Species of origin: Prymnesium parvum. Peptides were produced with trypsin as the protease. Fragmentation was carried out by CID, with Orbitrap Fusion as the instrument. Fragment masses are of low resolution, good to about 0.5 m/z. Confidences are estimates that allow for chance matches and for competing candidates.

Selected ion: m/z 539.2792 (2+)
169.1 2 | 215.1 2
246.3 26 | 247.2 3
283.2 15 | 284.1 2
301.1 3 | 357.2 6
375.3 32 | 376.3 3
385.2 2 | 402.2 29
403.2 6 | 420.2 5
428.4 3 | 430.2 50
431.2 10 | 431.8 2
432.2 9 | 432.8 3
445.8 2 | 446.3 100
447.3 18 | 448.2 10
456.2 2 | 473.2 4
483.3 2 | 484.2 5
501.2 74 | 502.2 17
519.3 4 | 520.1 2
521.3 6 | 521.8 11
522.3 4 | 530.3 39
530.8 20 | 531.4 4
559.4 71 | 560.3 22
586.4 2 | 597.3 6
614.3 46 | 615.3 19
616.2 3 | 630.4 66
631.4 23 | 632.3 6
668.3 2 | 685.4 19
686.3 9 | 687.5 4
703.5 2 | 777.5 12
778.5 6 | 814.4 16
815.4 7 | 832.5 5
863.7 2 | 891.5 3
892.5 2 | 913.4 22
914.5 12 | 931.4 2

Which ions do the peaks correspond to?
246.3 y(2) +VK
375.3 y(3) +E
446.3 y(4) +A
559.4 y(5) +L
630.4 y(6) +A
777.5 y(7) +F
891.5 y(8) +N
301.1 b(3) +EGN
448.2 b(4) +F
519.3 b(5) +A
832.5 b(8) +LAE
357.2 y(3)-H2O
428.4 y(4)-H2O
169.1 b(2)-H2O
283.2 b(3)-H2O
430.2 b(4)-H2O
501.2 b(5)-H2O
614.3 b(6)-H2O
685.4 b(7)-H2O
814.4 b(8)-H2O
913.4 b(9)-H2O
420.2 a(4)
530.3 precursor-H2O++
376.3 y(3) 13C
447.3 y(4) 13C
520.1 b(5) 13C
560.3 y(5) 13C
631.4 y(6) 13C
778.5 y(7) 13C
892.5 y(8) 13C

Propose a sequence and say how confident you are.
EGNFALAEVK, 0.99

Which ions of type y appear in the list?
y2, y3, y4, y5, y6, y7 and y8.